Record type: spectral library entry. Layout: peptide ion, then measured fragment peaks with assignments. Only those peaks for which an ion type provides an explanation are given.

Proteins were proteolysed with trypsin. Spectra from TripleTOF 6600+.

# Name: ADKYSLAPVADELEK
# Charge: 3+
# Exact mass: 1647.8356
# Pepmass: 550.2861
129.10 501 (y1-H2O)
147.11 501 (y1)
169.13 438 (internal-PV-CO)
197.13 501 (internal-PV)
423.72 501 (b8++)
486.26 321 (y9++)
518.29 438 (y4)
633.31 815 (y5)
650.35 376 (a6)
659.34 630 (y12-NH3++)
660.33 438 (b6-H2O)
678.34 1611 (b6)
704.35 3510 (y6)
749.39 4193 (b7)
803.41 1878 (y7)
900.47 9999 (y8)
954.49 313 (y9-NH3)
Probability: 0.99

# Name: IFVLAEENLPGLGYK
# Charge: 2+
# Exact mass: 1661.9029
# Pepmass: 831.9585
120.08 1430 (immonium F)
233.17 5005 (a2)
261.16 4290 (b2)
360.23 5153 (b3)
367.20 1430 (y3)
431.26 4290 (internal-FVLA)
473.31 2145 (b4)
634.35 9999 (y6)
747.43 1430 (y7)
861.48 4290 (y8)
990.52 3075 (y9)
1119.56 4293 (y10)
1190.61 5722 (y11)
1303.69 5722 (y12)
Probability: 0.99